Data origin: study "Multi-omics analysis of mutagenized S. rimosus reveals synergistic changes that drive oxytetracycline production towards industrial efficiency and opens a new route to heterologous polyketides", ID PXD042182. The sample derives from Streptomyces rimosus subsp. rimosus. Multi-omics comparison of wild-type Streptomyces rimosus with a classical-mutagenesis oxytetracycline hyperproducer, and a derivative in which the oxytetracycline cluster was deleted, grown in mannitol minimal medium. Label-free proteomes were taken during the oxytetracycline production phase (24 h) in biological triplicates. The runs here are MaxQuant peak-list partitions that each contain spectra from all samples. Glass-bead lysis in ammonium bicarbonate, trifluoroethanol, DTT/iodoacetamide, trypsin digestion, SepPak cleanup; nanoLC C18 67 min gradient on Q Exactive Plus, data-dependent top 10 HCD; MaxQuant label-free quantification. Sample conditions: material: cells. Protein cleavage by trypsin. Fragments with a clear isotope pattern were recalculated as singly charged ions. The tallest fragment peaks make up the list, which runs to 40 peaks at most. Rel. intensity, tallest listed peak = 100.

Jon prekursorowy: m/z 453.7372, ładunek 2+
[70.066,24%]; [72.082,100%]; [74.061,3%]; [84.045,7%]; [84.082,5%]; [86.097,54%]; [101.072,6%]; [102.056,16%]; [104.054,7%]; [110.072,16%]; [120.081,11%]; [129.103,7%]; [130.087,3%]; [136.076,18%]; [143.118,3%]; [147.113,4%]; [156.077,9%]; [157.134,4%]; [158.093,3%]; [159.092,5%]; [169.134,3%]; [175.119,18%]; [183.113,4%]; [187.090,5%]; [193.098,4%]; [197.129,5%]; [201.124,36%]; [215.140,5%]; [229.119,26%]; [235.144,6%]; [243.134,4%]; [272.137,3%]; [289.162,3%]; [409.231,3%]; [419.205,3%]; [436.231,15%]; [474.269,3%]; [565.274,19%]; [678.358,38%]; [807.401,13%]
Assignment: VEIEFNR
Est. probability: 0.99
Modifications: none
Molecular formula: C40H63N11O13
Theoretical neutral mass: 905.4607 Da
Mass error: -0.9 ppm
Cleavages seen: 6 of 6
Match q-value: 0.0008
Source protein: Ribosome maturation factor RimP (rimP, A0ABY3YY23)
Location: 151-157
Neutral mass: 905.460 Da
Order not fixed by the main ion series: none
Annotation:
y1: 175.12
y2: 289.16
y3: 436.23
y4: 565.27
y5: 678.36
y6: 807.40
b2: 229.12
y1-NH3: 158.09
y2-NH3: 272.14
y3-NH3: 419.21
a2: 201.12
internal EI-CO: 215.14
internal EI: 243.13
immonium V: 72.08
immonium E-H2O: 84.05
immonium L/I: 86.10
immonium E: 102.06
immonium F: 120.08